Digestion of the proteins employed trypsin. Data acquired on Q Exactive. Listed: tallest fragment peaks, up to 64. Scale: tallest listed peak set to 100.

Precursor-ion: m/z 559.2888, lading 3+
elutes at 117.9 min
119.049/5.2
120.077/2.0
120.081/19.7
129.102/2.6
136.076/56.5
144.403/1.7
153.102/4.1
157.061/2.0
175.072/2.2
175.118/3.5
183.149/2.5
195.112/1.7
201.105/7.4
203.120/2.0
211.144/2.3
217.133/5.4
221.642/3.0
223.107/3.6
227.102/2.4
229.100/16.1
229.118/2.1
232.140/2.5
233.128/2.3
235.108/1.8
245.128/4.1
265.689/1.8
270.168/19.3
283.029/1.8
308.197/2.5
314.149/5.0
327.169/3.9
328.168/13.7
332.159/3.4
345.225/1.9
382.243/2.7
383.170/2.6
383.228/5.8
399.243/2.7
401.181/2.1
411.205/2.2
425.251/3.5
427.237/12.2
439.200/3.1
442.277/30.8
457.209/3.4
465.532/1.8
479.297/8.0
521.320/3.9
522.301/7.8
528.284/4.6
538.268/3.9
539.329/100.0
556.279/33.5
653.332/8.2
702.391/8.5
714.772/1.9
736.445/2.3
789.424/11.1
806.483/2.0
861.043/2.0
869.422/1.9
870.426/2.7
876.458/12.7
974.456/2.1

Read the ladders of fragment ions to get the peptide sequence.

The 3+ precursor ion, m/z 559.2888, has neutral mass 1674.845 Da.

The y series goes from the C-terminus, and its starting value is water plus a proton (19.018):
y1 175.118: +156.100 = R
y2 232.140: +57.022 = G
y3 345.225: +113.085 = L/I
y4 442.277: +97.052 = P
y5 539.329: +97.052 = P
y6 702.391: +163.062 = Y
y7 789.424: +87.033 = S
y8 876.458: +87.034 = S
How far from the last y ion to MH+? 799.39 = an open gap

b series, read from the N-terminus, beginning at a proton (1.007):
b2 229.100: +228.093 = a mass that would fit D + L/I, or E + V, or M + P, or N + N
b3 328.168: +99.068 = V
b4 427.237: +99.069 = V
b5 556.279: +129.042 = E
b6 653.332: +97.053 = P
b ion 974.456: +321.124 = an open gap

b 653.332 plus y 876.458 differs from the neutral mass plus two protons by 147.07 = F

Result: (228.093 Da)VVEPFSSYPPLGR, incomplete where a mass is shown. Leu and Ile weigh the same, so both are written L.

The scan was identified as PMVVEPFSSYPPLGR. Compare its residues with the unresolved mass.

The gap of 228.093 is PM, calculated 228.093.
The whole peptide comes to 1674.844 Da, against 1674.845 measured.

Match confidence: 0.99
Fragment ions: imm. F at 120.081, imm. Y at 136.076, internal-SS-H2O at 157.061, internal-SS at 175.072, y_1 at 175.118, internal-PL-CO at 183.149, internal-PP at 195.112, a_2 at 201.105, internal-PL at 211.144, internal-PF-CO at 217.133, y_4^2 at 221.642, internal-EP at 227.102, b_2 at 229.100, internal-VE at 229.118, y_2 at 232.140, internal-FS at 235.108, internal-PF at 245.128, y_5^2 at 270.168, internal-PPL at 308.197, internal-PFS-H2O at 314.149, b_3 at 328.168, internal-PFS at 332.159, y_3 at 345.225, a_4 at 399.243, y_4-NH3 at 425.251, b_4 at 427.237, y_4 at 442.277, y_5-NH3 at 522.301, a_5 at 528.284, b_5-H2O at 538.268, y_5 at 539.329, b_5 at 556.279, b_6 at 653.332, y_6 at 702.391, y_7 at 789.424, b_8-H2O at 869.422, y_8 at 876.458, b_9 at 974.456